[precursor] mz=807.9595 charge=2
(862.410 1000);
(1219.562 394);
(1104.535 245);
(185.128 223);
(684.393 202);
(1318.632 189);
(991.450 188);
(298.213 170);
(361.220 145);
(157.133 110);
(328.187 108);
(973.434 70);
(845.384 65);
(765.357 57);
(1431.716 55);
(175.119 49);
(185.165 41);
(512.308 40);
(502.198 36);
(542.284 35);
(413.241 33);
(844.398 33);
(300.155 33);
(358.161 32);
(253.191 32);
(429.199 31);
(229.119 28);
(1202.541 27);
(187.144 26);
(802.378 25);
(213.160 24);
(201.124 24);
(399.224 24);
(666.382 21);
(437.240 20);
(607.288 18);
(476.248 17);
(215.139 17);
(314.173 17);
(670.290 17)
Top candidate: TLQQALYLPPELTK - possible, 60%
Ion assignments: 684.39: y6 | 215.14: b2 | 542.28: b5 | 666.38: y6-H2O | 187.14: a2
Another precursor seems to contribute: AILVDLEPGTMDSVR (2+), giving 175.12: y1 | 185.13: b2 | 298.21: b3 | 361.22: y3 | 476.25: y4 | 512.31: b5 | 607.29: y5 | 765.36: y7 | 862.41: y8 | 991.45: y9 | 1104.54: y10 | 1219.56: y11 | 1318.63: y12 | 1431.72: y13

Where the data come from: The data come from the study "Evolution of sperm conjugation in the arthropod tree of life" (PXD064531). Sample details: organism: Cuerna striata; material: spermatostyles (pooled from several males); extract: SDS-PAGE gel slice, in-gel tryptic digest; fraction: gel slice 2. Protease: trypsin. These spectra were measured on Orbitrap Fusion Lumos.